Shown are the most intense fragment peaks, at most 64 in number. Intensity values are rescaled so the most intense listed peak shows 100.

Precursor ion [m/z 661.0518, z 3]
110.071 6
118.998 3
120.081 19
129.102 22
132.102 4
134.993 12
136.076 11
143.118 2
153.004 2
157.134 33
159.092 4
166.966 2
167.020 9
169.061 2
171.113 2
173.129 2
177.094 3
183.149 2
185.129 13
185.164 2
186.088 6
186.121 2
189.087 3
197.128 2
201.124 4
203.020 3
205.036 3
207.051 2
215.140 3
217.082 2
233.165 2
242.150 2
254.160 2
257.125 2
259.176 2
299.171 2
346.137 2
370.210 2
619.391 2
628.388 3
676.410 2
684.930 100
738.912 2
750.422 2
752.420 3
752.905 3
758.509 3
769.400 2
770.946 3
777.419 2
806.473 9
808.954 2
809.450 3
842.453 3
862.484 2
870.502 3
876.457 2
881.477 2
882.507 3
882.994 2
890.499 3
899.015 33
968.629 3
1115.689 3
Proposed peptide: ALGQAGDPRFPLPRFILL (confident, 99%)
PTMs: none
Elemental formula: C94H149N25O22
Theoretical neutral mass: 1980.1309 Da
Error: +1.3 ppm
Share of listed intensity explained: 63%
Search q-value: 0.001
Source protein: Esterase OVCA2 (OVCA2, Q8WZ82)
Neutral mass: 1980.134 Da
Matched peaks: imm(F) = 120.081 | y1 = 132.102 | internal LG-CO = 143.118 | a2 = 157.134 | internal LG = 171.113 | b2 = 185.129 | internal GQ = 186.088 | b3 = 242.150 | internal PR = 254.160 | internal GQA = 257.125 | internal LGQ = 299.171 | b4 = 370.210 | y11-NH3²⁺ = 676.410 | y11²⁺ = 684.930 | b14²⁺ = 738.912 | y13²⁺ = 770.946 | y14²⁺ = 806.473 | y15²⁺ = 870.502 | y16-NH3²⁺ = 890.499 | y16²⁺ = 899.015 | y8 = 968.629 | y9 = 1115.689

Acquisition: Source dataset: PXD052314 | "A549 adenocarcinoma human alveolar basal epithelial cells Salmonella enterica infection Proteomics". The study covers Escherichia coli and Homo sapiens. There was no protease digestion in this experiment. Spectra were acquired by HCD fragmentation; the instrument was Orbitrap Exploris 480.